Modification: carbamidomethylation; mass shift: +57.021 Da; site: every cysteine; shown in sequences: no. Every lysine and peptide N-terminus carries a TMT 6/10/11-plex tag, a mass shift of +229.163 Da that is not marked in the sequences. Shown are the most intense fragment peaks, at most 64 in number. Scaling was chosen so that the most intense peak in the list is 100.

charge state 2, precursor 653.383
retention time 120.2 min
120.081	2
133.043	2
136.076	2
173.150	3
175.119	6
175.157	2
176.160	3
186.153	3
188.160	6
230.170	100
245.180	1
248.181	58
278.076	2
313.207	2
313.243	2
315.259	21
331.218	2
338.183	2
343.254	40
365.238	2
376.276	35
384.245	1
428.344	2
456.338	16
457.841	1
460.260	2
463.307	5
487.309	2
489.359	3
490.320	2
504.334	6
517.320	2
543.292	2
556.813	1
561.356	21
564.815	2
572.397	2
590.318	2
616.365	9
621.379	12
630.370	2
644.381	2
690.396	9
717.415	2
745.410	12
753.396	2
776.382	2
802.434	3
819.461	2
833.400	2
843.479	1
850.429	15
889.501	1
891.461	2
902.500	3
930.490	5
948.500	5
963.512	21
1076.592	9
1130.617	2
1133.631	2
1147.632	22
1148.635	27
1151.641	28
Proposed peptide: LLCEGQK [99%]
Formula: C51[13C]8H102N12[15N]2O16S; Explained intensity: 58%; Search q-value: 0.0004; Organism: Homo sapiens; Observed mass: 1304.751 Da; Residues the ladder does not order: none
Fragment matches: imm C(cam) at 133.043; whole tag at 230.170; a1 at 315.259; b1 at 343.254; y1 at 376.276; a2 at 428.344; b2 at 456.338; y2-NH3 at 487.309; y2 at 504.334; y3 at 561.356; b3 at 616.365; precursor-H2O^2 at 644.381; y4 at 690.396; a4 at 717.415; b4 at 745.410; b5 at 802.434; y5-NH3 at 833.400; y5 at 850.429; a6 at 902.500; b6 at 930.490; y6 at 963.512

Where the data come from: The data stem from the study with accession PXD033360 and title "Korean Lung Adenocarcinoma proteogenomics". The sample derives from Homo sapiens. Sample details: material: lung tissue; clinical group: never-smoker lung adenocarcinoma without EGFR or ALK alteration; extract: tryptic peptides, high-pH reversed-phase fraction, global proteome; fraction: 8. Digestion: trypsin. Acquisition details: instrument Q Exactive, fragmentation HCD.